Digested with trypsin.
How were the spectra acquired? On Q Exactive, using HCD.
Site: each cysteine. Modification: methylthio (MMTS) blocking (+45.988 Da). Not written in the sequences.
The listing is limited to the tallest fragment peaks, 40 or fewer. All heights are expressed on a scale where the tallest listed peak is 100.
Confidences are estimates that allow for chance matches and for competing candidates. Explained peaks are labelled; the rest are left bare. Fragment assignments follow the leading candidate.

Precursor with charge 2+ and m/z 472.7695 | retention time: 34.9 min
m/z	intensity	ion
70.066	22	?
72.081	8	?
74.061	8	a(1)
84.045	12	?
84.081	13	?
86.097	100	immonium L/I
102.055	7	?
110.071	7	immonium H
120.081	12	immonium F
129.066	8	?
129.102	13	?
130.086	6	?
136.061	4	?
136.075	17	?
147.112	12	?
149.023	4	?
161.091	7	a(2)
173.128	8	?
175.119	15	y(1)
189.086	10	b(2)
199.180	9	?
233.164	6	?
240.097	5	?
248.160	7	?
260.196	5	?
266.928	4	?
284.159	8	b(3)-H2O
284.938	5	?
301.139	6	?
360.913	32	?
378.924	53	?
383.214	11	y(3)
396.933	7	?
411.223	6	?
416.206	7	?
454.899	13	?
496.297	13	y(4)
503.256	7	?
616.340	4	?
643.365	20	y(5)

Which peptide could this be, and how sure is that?
TSIFIAHR
Estimated confidence: 0.99